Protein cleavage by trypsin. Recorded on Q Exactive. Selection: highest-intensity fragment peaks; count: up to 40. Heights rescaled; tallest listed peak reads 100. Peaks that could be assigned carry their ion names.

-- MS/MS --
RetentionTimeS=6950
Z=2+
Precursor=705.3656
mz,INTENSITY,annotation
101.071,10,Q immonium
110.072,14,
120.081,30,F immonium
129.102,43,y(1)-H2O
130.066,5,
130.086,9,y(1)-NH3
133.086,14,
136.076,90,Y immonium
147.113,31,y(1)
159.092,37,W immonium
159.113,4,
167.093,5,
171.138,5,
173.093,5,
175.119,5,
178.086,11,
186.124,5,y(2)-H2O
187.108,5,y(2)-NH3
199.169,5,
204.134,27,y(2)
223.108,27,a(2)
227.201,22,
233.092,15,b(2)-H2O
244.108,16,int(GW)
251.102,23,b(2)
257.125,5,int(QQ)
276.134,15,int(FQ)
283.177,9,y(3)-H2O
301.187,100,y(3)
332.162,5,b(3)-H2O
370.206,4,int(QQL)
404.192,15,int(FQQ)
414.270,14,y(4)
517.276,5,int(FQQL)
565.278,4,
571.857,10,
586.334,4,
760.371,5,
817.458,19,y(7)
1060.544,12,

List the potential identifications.
  YSVGWFQQLPGK 0.99

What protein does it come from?
Ig-like domain-containing protein (A0A8C0TT50), residues 48 to 59; number of other genes with the same peptide: 1.

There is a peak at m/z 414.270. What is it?
The m/z 414.270 peak is y(4), meaning the last 4 residues (LPGK), charge 1+.

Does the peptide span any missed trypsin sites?
No, none.

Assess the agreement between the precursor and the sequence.
A theoretical m/z of 705.3642 puts the error at +1.9 ppm.